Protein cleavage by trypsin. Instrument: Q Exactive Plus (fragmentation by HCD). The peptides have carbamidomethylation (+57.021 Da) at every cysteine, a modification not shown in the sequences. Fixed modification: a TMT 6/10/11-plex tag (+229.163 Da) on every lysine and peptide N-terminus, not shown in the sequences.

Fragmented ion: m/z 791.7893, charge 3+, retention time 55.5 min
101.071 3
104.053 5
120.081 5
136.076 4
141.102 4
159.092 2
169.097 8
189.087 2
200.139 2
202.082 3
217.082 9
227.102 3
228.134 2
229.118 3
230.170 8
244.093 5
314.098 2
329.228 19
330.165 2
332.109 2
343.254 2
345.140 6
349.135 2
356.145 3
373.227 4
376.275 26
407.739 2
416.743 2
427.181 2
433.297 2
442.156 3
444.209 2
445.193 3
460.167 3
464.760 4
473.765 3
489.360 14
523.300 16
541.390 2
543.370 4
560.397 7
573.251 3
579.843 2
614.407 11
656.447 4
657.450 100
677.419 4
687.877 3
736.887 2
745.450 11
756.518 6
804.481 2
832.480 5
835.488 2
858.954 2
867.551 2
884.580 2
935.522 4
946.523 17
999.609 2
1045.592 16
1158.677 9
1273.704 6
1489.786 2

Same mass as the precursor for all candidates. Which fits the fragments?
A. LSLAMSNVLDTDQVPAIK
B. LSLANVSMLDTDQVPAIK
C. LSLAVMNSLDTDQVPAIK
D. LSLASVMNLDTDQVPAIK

Candidate A, LSLAMSNVLDTDQVPAIK. For the b and y ions, the match counts are 18 for A, 15 for B, 15 for C and 15 for D.

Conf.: near certain
Fragment matches:
imm. Q: 101.071
imm. M: 104.053
int(PA-CO): 141.102
int(PA): 169.097
int(DT-CO): 189.087
int(QV-CO): 200.139
int(SN): 202.082
int(DT): 217.082
int(QV): 228.134
int(LD): 229.118
intact tag: 230.170
int(DQ): 244.093
int(DTD-H2O): 314.098
y4²⁺: 329.228
int(LDT): 330.165
int(DTD): 332.109
b1: 343.254
int(TDQ): 345.140
y1: 376.275
int(TDQV): 444.209
int(LDTD): 445.193
int(DTDQ): 460.167
y2: 489.360
b3: 543.370
y3: 560.397
b4: 614.407
y4: 657.450
b5: 745.450
y5: 756.518
a6: 804.481
b6: 832.480
y6-NH3: 867.551
y6: 884.580
b7: 946.523
y7: 999.609
b8: 1045.592
b9: 1158.677
b10: 1273.704
b12: 1489.786